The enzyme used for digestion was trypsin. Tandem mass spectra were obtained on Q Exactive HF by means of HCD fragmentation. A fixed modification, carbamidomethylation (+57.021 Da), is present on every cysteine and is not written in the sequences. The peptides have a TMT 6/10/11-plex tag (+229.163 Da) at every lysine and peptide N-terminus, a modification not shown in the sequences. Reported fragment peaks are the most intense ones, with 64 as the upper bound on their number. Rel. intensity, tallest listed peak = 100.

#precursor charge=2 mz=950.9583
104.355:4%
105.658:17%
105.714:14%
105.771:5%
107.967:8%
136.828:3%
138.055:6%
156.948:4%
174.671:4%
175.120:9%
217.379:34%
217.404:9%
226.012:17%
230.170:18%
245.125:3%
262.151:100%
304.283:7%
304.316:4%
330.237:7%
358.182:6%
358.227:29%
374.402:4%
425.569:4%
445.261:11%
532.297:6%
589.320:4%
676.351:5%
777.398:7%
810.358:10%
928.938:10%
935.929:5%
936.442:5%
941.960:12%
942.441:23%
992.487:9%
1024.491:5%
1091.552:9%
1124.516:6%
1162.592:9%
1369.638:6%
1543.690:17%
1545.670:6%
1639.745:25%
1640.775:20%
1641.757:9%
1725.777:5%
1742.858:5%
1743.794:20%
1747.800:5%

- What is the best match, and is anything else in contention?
  QSSGSTTNVASTSSDSR (very strong)

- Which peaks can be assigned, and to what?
  175.120  y1
262.151  y2
810.358  y8
1124.516  y11
1369.638  y14
1543.690  y16
358.227  b1
445.261  b2
532.297  b3
589.320  b4
676.351  b5
777.398  b6
992.487  b8
1091.552  b9
1162.592  b10
1639.745  b15
245.125  y2-NH3
330.237  a1
941.960  prec-H2O++
942.441  prec-NH3++
230.170  tag ion

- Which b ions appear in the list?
  b1, b2, b3, b4, b5, b6, b8, b9, b10 and b15.